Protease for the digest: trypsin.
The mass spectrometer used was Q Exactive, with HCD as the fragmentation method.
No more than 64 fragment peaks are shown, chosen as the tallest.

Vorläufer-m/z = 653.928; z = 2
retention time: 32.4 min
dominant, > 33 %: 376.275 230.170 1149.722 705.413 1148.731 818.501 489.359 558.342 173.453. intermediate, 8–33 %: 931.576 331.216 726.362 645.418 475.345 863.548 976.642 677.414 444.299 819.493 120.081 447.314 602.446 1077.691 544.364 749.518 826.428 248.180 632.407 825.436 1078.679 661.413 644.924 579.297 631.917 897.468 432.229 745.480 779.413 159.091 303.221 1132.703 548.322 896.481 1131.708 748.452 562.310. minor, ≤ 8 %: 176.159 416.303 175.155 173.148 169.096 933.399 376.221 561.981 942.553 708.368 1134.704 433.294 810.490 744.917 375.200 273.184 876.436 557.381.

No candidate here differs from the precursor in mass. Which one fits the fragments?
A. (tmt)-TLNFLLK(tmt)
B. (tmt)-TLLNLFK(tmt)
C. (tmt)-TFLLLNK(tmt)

Answer: A

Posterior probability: 0.99
Annotated peaks: y1 = 376.275 | cleaved tag = 230.170 | b4 = 705.413 | b5 = 818.501 | y2 = 489.359 | b3 = 558.342 | b6 = 931.576 | b1 = 331.216 | precursor-NH3++ = 645.418 | y5 = 863.548 | y6 = 976.642 | a4 = 677.414 | b2 = 444.299 | Imm-F = 120.081 | y3 = 602.446 | y4 = 749.518 | precursor-H2O++ = 644.924 | a1 = 303.221 | a2 = 416.303 | int LNF = 375.200